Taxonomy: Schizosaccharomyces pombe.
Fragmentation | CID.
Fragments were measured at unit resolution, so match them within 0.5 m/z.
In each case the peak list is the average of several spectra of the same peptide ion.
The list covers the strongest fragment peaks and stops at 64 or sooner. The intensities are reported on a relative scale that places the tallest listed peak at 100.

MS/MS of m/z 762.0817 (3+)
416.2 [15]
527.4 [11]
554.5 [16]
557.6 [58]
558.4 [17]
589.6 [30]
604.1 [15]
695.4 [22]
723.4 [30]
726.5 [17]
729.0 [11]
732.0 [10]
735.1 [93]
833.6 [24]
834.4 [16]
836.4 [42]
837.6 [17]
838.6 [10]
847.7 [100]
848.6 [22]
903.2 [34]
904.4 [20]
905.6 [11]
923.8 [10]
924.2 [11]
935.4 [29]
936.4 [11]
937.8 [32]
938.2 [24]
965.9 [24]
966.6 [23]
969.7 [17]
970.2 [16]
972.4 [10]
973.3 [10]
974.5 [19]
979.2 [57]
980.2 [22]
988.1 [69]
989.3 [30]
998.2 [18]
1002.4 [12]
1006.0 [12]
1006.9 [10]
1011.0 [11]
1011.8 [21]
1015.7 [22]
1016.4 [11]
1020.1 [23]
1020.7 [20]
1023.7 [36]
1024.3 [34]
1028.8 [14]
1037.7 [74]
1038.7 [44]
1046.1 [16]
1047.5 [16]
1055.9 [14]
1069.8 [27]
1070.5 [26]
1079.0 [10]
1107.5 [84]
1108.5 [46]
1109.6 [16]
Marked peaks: 589.6 -> y10^2+, 416.2 -> b3, 723.4 -> b6, 836.4 -> b7, 1107.5 -> b10, 554.5 -> b10^2+, 604.1 -> b11^2+, 847.7 -> b15^2+, 969.7 -> b17^2+, 1020.1 -> b18^2+, 1069.8 -> b19^2+, 974.5 -> b9-H2O, 935.4 -> b8 or y17^2+, 837.6 -> b7 isotope, 1108.5 -> b10 isotope
Best candidate: C(cam)VRPPIIVGDVYRPAPM(ox)TVK
Confidence: near certain, 99%
Lower-ranked matches: none found
Molecular formula: C102H170N28O27S2; Explained intensity: 30%; Residues the ladder does not order: C1-R3, P4-I6, V8-D10, Y12-A15, P16-M17